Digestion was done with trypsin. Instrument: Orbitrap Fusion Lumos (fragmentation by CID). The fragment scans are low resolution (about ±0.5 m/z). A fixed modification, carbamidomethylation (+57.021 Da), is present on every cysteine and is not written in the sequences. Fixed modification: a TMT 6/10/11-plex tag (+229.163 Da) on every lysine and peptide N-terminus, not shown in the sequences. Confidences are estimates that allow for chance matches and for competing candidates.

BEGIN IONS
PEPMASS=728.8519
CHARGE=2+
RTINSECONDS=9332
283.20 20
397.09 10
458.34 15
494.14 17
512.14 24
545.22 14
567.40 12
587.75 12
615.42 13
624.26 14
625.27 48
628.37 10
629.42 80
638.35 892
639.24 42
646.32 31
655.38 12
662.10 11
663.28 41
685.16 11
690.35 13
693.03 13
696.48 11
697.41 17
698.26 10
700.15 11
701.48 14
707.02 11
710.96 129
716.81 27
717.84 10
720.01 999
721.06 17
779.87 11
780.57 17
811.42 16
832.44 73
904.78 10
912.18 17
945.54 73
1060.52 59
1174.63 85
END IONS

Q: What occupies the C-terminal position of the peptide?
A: Y, tyrosine.

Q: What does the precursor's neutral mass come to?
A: The calculation (m/z − 1.00728) × 2 returns 1455.689 Da.

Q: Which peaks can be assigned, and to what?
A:
* 283.20 = y2 +TY
* 512.14 = y4 +DN
* 625.27 = y5 +L
* 646.32 = b4
* 832.44 = b6 +GE
* 945.54 = b7 +L
* 1060.52 = b8 +D
* 1174.63 = b9 +N
* 629.42 = b4-NH3
* 720.01 = p-H2O^2

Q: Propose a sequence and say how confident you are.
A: LDSTGELDNTY (near certain, 99%)